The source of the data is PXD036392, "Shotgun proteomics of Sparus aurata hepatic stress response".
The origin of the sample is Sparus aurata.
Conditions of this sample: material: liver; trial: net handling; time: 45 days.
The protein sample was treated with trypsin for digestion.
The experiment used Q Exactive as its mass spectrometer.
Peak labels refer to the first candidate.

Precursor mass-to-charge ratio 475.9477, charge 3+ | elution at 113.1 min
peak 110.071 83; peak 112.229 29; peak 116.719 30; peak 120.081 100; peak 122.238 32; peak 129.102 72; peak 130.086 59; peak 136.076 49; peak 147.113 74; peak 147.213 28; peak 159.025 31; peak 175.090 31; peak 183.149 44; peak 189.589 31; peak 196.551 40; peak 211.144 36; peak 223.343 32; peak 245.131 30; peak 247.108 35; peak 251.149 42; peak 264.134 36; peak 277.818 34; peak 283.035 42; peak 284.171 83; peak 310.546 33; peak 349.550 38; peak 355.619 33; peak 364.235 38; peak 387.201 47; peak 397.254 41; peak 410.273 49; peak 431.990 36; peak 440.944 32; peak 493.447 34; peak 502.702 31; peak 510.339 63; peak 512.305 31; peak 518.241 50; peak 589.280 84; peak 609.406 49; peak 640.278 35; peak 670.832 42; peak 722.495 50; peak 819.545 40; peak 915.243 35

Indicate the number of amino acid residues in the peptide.
The peptide is 12 residues long.

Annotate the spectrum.
147.113 y1 +K
284.171 y2 +H
397.254 y3 +L
510.339 y4 +L
609.406 y5 +V
722.495 y6 +L
819.545 y7 +P
410.273 y7^2
129.102 y1-H2O
130.086 y1-NH3
387.201 b3-H2O
518.241 b4-H2O
589.280 b5-H2O
264.134 a2
183.149 int(PL-CO)
211.144 int(PL)
245.131 int(LM)
251.149 int(LH)
364.235 int(LLH)
110.071 imm(H)
136.076 imm(Y)

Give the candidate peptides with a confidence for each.
QYLMAPLVLLHK (confidence 0.99)

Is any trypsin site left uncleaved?
No.

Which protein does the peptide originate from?
Hydroperoxide isomerase ALOXE3-like (LOC115580558, A0A671TZ57), residues 343 to 354 (other genes whose proteins hold it: 6).